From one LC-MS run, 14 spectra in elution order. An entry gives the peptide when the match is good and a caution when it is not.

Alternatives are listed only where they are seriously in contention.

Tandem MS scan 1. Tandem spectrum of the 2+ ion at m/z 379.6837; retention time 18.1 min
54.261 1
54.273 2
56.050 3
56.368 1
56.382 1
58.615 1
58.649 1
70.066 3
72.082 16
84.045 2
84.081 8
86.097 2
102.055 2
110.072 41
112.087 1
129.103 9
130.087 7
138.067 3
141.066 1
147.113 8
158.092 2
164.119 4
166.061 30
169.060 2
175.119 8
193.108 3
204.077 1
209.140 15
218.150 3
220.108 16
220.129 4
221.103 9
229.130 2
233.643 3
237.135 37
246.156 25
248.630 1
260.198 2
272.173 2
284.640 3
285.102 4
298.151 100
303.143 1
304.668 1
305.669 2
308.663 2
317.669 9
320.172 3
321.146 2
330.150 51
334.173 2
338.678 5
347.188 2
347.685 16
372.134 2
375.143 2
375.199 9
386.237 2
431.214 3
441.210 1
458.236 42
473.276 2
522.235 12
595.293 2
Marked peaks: nothing assigned
Proposed peptide: unidentified
Measured neutral mass: 757.353 Da

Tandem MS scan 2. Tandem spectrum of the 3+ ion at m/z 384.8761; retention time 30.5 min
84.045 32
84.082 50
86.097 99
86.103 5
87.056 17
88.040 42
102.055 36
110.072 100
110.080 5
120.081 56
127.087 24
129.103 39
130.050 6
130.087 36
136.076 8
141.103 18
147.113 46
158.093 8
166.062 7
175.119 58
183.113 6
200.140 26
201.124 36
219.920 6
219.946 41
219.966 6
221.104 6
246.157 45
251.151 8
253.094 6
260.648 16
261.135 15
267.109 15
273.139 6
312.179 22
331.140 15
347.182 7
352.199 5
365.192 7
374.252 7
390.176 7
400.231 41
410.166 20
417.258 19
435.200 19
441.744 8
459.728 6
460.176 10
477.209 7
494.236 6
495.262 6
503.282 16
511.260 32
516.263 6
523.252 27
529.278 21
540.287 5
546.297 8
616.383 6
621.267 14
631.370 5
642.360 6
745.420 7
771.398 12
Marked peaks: nothing assigned
Proposed peptide: unassigned
Measured neutral mass: 1151.606 Da

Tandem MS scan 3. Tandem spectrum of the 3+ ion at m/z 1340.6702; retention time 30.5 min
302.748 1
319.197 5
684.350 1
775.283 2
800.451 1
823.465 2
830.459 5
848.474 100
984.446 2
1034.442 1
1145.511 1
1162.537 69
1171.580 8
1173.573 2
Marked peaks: nothing assigned
Proposed peptide: no reliable match
Measured neutral mass: 4018.989 Da

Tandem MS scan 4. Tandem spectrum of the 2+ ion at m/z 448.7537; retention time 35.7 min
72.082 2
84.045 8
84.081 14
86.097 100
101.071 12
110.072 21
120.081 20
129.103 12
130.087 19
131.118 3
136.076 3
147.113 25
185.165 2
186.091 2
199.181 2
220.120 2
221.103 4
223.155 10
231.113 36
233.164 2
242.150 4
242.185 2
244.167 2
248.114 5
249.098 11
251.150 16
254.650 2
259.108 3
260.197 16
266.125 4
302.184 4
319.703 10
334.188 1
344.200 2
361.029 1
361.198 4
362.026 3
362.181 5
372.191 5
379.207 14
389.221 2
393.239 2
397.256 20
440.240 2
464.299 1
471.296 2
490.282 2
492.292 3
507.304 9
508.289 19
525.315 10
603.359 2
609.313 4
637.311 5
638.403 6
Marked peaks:
84.05,Imm-Q-NH3
84.08,Imm-K-NH3
86.10,Imm-L/I
101.07,Imm-Q
110.07,Imm-H
129.10,y1-H2O
130.09,y1-NH3
147.11,y1
223.16,internal HI-CO
242.19,y2-H2O
251.15,internal HI
254.65,y4-NH3(2+)
260.20,y2
266.13,internal QH
372.19,b4
379.21,internal QHI
397.26,y3
440.24,precursor-NH3(2+)
507.30,y4-H2O
508.29,y4-NH3
525.32,y4
609.31,a6
637.31,b6
Proposed peptide: NGLSQHIK
Confidence in the match: less likely
Runners-up: NGSLQHIK, less likely
Measured neutral mass: 895.493 Da

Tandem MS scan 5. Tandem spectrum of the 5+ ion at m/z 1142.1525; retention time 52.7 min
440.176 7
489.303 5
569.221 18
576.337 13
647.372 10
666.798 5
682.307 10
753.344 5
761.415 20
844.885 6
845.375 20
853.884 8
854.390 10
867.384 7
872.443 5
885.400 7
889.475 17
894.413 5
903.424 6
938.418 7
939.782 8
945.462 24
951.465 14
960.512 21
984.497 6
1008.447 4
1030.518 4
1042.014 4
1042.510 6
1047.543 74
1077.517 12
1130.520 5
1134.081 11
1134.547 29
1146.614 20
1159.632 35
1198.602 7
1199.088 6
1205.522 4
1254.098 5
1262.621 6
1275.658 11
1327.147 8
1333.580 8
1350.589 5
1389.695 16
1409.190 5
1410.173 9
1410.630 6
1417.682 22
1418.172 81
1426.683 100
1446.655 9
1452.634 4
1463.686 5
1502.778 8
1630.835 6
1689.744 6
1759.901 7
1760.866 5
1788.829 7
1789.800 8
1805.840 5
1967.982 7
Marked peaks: nothing assigned
Proposed peptide: unidentified
Measured neutral mass: 5705.726 Da

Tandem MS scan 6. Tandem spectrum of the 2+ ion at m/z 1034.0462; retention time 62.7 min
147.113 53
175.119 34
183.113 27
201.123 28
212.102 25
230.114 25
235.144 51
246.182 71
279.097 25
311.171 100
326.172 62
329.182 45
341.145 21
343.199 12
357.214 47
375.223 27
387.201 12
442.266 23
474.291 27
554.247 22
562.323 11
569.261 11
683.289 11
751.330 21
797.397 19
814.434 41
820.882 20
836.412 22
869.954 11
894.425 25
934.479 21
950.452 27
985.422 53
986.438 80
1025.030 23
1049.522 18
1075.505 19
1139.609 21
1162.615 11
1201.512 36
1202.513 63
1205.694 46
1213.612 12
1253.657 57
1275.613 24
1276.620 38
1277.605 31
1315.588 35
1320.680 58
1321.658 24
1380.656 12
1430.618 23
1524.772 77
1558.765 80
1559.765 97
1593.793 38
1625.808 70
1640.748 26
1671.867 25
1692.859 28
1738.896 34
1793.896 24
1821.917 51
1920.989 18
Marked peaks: nothing assigned
Proposed peptide: no reliable match
Measured neutral mass: 2066.078 Da

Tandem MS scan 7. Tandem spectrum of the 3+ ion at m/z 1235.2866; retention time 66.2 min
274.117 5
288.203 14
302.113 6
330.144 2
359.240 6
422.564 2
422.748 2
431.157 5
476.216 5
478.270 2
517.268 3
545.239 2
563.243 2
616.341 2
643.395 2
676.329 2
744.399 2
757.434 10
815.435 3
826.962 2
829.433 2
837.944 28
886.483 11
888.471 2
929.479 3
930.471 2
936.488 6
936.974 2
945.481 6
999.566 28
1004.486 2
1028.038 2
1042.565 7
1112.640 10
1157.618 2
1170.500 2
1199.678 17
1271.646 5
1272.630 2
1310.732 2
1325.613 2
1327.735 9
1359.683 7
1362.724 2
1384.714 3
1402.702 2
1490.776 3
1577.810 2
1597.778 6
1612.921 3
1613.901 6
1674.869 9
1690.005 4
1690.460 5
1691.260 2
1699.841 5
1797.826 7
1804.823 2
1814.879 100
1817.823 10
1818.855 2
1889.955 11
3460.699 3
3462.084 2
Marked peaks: nothing assigned
Proposed peptide: not identified
Measured neutral mass: 3702.838 Da

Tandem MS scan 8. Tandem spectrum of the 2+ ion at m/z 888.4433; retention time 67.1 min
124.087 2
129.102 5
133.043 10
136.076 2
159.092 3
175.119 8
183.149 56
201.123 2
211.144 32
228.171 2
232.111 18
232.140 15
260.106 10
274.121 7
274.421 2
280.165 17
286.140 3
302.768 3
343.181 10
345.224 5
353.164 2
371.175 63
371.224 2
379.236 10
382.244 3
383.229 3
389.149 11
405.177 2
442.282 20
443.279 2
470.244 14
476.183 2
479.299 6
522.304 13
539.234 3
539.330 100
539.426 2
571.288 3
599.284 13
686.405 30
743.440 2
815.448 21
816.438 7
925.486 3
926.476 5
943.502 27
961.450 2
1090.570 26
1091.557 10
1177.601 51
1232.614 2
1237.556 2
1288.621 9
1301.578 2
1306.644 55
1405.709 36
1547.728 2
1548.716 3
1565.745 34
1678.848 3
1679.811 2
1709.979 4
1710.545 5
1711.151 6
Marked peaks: nothing assigned
Proposed peptide: unknown
Measured neutral mass: 1774.872 Da

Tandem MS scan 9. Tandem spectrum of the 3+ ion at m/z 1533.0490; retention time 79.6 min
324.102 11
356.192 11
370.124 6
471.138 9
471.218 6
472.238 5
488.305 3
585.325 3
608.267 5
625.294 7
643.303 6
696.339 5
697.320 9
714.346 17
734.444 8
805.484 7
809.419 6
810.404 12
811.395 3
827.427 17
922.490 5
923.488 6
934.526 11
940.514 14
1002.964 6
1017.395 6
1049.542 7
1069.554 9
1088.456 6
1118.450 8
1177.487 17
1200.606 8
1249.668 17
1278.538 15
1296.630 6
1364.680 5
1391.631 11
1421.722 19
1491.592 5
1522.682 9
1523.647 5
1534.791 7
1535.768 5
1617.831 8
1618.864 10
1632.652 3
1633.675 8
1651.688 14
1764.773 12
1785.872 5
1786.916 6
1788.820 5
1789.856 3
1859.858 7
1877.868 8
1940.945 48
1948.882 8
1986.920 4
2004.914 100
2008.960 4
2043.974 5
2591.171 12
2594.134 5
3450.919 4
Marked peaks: nothing assigned
Proposed peptide: unknown
Measured neutral mass: 4596.125 Da

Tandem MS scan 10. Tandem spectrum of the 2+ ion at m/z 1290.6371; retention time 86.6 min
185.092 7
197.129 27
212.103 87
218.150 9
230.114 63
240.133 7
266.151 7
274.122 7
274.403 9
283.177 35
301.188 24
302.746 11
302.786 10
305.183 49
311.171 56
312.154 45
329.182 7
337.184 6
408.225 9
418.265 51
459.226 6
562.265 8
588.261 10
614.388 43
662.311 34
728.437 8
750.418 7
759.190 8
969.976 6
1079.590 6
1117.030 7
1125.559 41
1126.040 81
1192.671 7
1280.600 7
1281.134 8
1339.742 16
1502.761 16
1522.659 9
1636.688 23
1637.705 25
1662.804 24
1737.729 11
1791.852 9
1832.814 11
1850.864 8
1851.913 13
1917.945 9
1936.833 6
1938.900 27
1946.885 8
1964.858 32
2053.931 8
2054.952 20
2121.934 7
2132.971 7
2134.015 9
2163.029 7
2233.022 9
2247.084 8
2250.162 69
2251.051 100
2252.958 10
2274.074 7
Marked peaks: nothing assigned
Proposed peptide: unknown
Measured neutral mass: 2579.260 Da

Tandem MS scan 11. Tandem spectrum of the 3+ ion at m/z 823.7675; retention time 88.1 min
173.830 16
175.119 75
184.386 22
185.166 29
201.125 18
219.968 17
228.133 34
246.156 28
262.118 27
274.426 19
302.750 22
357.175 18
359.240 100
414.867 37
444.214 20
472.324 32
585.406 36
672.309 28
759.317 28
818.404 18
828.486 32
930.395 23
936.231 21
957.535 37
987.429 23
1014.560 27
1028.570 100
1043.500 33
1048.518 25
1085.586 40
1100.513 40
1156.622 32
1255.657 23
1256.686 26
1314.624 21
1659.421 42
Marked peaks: nothing assigned
Proposed peptide: no confident match
Measured neutral mass: 2468.281 Da

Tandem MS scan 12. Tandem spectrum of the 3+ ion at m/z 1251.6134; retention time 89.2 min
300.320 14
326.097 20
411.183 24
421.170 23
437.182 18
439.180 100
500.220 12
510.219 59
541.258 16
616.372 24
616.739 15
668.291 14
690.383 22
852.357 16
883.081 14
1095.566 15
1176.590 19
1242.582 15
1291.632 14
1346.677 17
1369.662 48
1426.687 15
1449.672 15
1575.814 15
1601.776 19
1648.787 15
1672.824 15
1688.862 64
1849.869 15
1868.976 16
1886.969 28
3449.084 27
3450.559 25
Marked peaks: nothing assigned
Proposed peptide: unidentified
Measured neutral mass: 3751.818 Da

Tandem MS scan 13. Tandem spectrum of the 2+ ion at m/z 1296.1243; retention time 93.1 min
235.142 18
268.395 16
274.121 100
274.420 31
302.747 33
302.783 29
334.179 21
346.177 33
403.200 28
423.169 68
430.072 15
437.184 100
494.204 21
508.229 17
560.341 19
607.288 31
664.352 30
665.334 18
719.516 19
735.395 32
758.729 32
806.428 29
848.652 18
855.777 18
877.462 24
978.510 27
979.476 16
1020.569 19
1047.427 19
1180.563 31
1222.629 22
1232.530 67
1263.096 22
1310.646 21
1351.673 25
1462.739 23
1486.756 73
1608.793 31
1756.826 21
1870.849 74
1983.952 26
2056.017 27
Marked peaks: nothing assigned
Proposed peptide: not identified
Measured neutral mass: 2590.234 Da

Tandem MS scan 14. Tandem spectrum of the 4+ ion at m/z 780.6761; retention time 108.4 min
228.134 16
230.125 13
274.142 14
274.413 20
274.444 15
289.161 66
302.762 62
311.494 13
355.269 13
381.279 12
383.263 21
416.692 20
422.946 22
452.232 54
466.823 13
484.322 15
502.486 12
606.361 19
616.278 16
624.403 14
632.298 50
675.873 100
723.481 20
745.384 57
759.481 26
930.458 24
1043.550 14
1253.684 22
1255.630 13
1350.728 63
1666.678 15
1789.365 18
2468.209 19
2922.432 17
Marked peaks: nothing assigned
Proposed peptide: no reliable match
Measured neutral mass: 3118.675 Da

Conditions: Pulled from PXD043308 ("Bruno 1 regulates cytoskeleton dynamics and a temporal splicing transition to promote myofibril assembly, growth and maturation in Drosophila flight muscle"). The sample was obtained from Drosophila melanogaster. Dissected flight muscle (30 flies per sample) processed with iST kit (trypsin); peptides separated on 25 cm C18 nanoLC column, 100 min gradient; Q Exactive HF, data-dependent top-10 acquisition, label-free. Sample conditions: material: flight muscle. Protein digestion was performed with trypsin. Run on Q Exactive HF, fragmented with HCD.